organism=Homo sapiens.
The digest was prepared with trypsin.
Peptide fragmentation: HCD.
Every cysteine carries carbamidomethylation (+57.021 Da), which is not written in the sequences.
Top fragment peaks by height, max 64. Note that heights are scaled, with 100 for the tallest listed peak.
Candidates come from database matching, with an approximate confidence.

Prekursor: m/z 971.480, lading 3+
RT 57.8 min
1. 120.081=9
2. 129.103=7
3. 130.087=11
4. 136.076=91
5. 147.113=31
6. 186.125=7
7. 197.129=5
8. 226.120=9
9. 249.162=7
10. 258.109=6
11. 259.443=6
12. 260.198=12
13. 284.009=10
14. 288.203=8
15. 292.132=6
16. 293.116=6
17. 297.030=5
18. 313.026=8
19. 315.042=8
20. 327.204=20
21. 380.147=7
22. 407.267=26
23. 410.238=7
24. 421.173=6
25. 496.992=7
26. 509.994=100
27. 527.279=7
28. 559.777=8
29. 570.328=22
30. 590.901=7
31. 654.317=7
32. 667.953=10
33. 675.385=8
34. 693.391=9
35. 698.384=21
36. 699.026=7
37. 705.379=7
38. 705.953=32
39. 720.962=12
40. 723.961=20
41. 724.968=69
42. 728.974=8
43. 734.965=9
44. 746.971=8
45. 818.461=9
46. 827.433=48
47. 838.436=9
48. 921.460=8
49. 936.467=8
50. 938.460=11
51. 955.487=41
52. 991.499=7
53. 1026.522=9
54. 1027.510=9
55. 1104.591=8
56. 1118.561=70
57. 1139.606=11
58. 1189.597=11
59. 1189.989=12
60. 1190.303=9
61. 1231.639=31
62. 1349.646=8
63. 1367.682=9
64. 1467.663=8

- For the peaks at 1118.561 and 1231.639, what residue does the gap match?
  gap=113.078; residue=leucine or isoleucine (L/I); residue mass=113.084

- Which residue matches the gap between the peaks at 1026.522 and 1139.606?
  Measured gap 113.084 versus residue mass 113.084: a match to leucine or isoleucine (L/I).

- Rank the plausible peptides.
    ISTPQALEDALYSEYLYQEQYFIK (99%)

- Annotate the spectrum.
  imm(F) 120.081, y1-18 129.103, y1-17 130.087, imm(Y) 136.076, y1 147.113, int(PQ) 226.120, int(QE) 258.109, y2 260.198, int(YQ) 292.132, int(EY) 293.116, int(YSE) 380.147, y3 407.267, int(PQAL) 410.238, int(YQE) 421.173, b5 527.279, y8^2+ 559.777, y4 570.328, int(PQALED) 654.317, b7-18 693.391, y5 698.384, y6 827.433, b9-17 938.460, b9 955.487, b10 1026.522, y8 1118.561, b11 1139.606, y9 1231.639

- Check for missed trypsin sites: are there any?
  No.

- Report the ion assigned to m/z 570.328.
  The peak at m/z 570.328 belongs to y4, i.e. the last 4 residues (YFIK), charge 1+.

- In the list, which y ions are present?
  y1, y2, y3, y4, y5, y6, y8 and y9.